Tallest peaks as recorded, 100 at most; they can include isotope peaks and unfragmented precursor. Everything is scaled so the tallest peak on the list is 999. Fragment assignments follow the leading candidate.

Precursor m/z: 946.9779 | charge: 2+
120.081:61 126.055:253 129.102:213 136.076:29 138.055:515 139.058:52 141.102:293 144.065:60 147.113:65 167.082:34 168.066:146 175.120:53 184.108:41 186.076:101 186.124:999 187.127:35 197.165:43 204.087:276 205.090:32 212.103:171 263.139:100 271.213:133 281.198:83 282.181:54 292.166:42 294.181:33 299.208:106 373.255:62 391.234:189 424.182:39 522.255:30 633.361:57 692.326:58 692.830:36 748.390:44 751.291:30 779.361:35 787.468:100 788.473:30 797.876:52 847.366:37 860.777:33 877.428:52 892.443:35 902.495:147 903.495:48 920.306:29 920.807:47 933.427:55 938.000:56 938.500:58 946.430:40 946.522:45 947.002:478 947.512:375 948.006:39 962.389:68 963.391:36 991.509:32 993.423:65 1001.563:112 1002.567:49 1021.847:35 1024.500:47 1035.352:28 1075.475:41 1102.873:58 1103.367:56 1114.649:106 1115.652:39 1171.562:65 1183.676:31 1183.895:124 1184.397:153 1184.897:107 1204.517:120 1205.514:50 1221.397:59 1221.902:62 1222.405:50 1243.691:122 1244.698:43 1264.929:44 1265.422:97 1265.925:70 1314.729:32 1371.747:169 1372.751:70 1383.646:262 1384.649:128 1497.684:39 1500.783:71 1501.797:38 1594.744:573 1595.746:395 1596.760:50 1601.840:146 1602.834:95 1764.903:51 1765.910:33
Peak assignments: imm(F) = 120.081, y1-H2O = 129.102, y1 = 147.113, b1 = 186.124, b1 M+1 = 187.127, a2 = 271.213, b2-H2O = 281.198, b2-NH3 = 282.181, y2 = 294.181, b2 = 299.208, y3 = 391.234, int(PNPD) = 424.182, y5 = 633.361, y11 2+ = 692.326, y11 2+ M+1 = 692.830, y6 = 748.390, int(PDFFED) = 751.291, y13 2+ = 797.876, y7 = 877.428, y8 = 1024.500, y9 = 1171.562, y11 = 1383.646, y11 M+1 = 1384.649, y12 = 1497.684, y13 = 1594.744, y13 M+1 = 1595.746, y13 M+2 = 1596.760
Peptide call: (cam)-KIPNPDFFEDLEPFK
Confidence: strong, 85%
Not ruled out: K(cam)IPNPDFFEDLEPFK (very weak, 5%)
Localization is not certain.
Elemental formula: C90H129N19O26; Precursor mass error: +3.0 ppm; Backbone bonds with an ion: 12 of 14; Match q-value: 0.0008; Protein's organism: Bos taurus; Residues the ladder does not order: P5-D6, L11-E12

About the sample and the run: Source species: Bos taurus. Experimental condition: material: rod outer segment membranes. The digestion used trypsin. The fragmentation method was HCD, and the measurements were made on Orbitrap Exploris 480.